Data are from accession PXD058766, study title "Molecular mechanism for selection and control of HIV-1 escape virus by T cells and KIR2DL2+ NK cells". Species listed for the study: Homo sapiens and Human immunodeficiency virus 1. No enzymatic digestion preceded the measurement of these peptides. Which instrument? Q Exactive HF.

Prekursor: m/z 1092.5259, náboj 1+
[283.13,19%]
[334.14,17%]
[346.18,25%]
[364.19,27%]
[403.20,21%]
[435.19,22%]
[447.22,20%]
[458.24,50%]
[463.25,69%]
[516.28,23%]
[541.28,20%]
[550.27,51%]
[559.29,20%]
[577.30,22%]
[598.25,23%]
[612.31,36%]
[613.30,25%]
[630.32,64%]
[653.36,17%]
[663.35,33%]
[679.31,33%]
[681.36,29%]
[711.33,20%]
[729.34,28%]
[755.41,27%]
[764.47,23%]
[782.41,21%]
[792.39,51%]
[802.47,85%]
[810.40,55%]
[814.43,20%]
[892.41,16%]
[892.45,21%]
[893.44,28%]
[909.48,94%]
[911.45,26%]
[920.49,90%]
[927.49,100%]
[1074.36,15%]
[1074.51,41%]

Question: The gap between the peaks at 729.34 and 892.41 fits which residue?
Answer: Measured gap 163.07 versus residue mass 163.06: a match to tyrosine (Y).

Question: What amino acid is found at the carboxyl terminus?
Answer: Residue: tyrosine (Y).

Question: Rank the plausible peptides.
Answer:
- LSYLGFETY, probability 0.99

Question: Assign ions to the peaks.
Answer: 283.13 is y2 | 729.34 is y6 | 892.41 is y7 | 364.19 is b3 | 681.36 is b6 | 810.40 is b7 | 911.45 is b8 | 598.25 is y5-H2O | 711.33 is y6-H2O | 516.28 is b5-H2O | 663.35 is b6-H2O | 792.39 is b7-H2O | 893.44 is b8-H2O | 653.36 is a6 | 782.41 is a7 | 1074.51 is prec-H2O | 334.14 is int. GFE | 435.19 is int. GFET | 447.22 is int. LGFE